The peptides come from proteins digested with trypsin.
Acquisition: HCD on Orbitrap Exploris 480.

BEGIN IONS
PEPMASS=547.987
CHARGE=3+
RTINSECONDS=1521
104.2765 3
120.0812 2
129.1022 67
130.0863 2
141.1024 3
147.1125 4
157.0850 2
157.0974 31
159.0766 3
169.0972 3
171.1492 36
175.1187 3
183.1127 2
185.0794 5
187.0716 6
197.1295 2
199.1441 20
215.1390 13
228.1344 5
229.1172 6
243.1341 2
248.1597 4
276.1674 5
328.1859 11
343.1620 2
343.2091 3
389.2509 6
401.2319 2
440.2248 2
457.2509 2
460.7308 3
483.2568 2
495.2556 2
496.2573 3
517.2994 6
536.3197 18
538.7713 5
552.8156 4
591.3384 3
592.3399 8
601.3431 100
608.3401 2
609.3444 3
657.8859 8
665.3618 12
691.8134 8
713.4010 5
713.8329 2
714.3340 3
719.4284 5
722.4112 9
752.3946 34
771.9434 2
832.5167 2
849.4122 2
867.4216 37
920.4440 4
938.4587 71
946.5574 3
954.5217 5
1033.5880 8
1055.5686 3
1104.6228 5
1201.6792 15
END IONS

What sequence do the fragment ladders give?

The precursor at m/z 547.987, charge 3+, has a neutral mass of 1640.939 Da.

The y series goes from the C-terminus, and its starting value is water plus a proton (19.018):
y1 147.1125: +128.0947 = K
y2 248.1597: +101.0472 = T
y ion 591.3384: +343.1787 = residues left unassigned
y ion 719.4284: +128.0900 = K
y ion 832.5167: +113.0883 = L/I
y ion 946.5574: +114.0407 = N
y ion 1033.5880: +87.0306 = S
y ion 1104.6228: +71.0348 = A
y ion 1201.6792: +97.0564 = P
Step from the last y ion to MH+: 440.27 = residues left unassigned

b ions read from the N-terminal end; the starting point is a proton (1.007):
b2 199.1441: +198.1368 = perhaps V + V
b3 328.1859: +129.0418 = E

The complement of y 1201.6792 lies 113.09 from b 328.1859: L/I

Combined: [198.1368]ELPASNLK[343.1787]TK. These steps give only the mass of each gap. Any L could be I.

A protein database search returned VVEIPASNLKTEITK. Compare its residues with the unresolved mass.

Gap 198.1368 -> VV (198.137)
Gap 343.1787 -> TEI (343.174)
Total: 1640.935 Da calculated, 1640.939 Da from the precursor.

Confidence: secure
Assigned peaks: 147.1125 is y1 | 248.1597 is y2 | 591.3384 is y5 | 719.4284 is y6 | 832.5167 is y7 | 946.5574 is y8 | 1033.5880 is y9 | 517.2994 is y9 2+ | 1104.6228 is y10 | 552.8156 is y10 2+ | 1201.6792 is y11 | 601.3431 is y11 2+ | 657.8859 is y12 2+ | 722.4112 is y13 2+ | 771.9434 is y14 2+ | 199.1441 is b2 | 328.1859 is b3 | 129.1022 is y1-H2O | 130.0863 is y1-NH3 | 592.3399 is y11-H2O 2+ | 713.4010 is y13-H2O 2+ | 171.1492 is a2 | 483.2568 is internal PASNL